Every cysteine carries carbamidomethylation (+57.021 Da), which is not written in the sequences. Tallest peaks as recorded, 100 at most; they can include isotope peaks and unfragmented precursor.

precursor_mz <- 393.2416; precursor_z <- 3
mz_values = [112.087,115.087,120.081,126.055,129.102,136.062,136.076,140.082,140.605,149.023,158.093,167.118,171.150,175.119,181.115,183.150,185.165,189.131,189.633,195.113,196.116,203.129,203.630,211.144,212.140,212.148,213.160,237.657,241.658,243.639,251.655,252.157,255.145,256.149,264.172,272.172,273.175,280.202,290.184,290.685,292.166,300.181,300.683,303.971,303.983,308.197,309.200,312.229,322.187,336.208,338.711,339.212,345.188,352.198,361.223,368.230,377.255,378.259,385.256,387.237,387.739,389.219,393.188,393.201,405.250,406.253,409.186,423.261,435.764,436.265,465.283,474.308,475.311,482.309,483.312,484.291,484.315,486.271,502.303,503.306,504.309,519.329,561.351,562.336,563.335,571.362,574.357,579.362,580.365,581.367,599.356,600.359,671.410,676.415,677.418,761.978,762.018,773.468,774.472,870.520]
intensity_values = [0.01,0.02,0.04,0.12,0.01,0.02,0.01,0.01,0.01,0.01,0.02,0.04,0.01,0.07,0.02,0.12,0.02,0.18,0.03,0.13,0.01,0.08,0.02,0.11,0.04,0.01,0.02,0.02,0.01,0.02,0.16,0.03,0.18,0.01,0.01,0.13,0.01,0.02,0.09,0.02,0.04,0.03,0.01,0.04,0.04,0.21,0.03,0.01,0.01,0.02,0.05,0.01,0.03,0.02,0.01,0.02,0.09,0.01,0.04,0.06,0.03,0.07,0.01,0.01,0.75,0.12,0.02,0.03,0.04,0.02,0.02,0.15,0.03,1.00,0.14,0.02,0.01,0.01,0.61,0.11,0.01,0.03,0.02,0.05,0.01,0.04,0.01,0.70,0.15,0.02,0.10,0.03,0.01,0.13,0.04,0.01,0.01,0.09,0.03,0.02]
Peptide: LPPPPPPPLPR (98%)
Molecular formula: C58H92N14O12; Explained intensity: 83%; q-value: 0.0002; Species: Mus musculus; Stretches of unproven order: L1-P2
Annotation: 482.309 (y4) | 405.250 (b4) | 579.362 (y5) | 502.303 (b5) | 308.197 (b3) | 255.145 (y2-NH3) | 580.365 (y5+i) | 474.308 (a5) | 483.312 (y4+i) | 676.415 (y6) | 272.172 (y2) | 195.113 (internal-PP) | 406.253 (b4+i) | 183.150 (a2) | 503.306 (b5+i) | 211.144 (b2) | 599.356 (b6) | 290.184 (y5(2+)) | 377.255 (a4) | 773.468 (y7) | 175.119 (y1) | 389.219 (internal-PPPP) | 387.237 (y7(2+)) | 338.711 (y6(2+)) | 562.336 (y5-NH3) | 167.118 (internal-PP-CO) | 677.418 (y6+i) | 571.362 (a6) | 385.256 (y3) | 435.764 (y8(2+)) | 292.166 (internal-PPP) | 309.200 (b3+i) | 475.311 (a5+i) | 774.472 (y7+i) | 387.739 (y7(2+)+i) | 600.359 (b6+i) | 870.520 (y8) | 280.202 (a3) | 158.093 (y1-NH3) | 581.367 (y5+2i) | 465.283 (y4-NH3) | 436.265 (y8(2+)+i) | 484.291 (y9(2+)) | 368.230 (y3-NH3) | 290.685 (y5(2+)+i) | 378.259 (a4+i) | 484.315 (y4+2i) | 241.658 (y4(2+)) | 273.175 (y2+i) | 486.271 (internal-PPPPP) | 112.087 (imm R-NH3) | 339.212 (y6(2+)+i) | 256.149 (y2-NH3+i) | 196.116 (internal-PP+i) | 504.309 (b5+2i) | 563.335 (y5-NH3+i) | 212.148 (b2+i)

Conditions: The sample material stems from Mus musculus. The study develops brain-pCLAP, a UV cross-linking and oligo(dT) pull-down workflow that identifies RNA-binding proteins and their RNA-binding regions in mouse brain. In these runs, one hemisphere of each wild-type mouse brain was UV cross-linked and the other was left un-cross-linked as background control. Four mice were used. The sample: material: brain hemisphere dissociated cells; genotype: wild type (R6/2 littermate); treatment: UV cross-linked (254 nm); extract: oligo(dT) pull-down of RNA-bound peptides; method: Q Exactive HF, C18 nanoLC, DDA. Peptides were generated by digestion with trypsin. MS2 fragmentation method: HCD.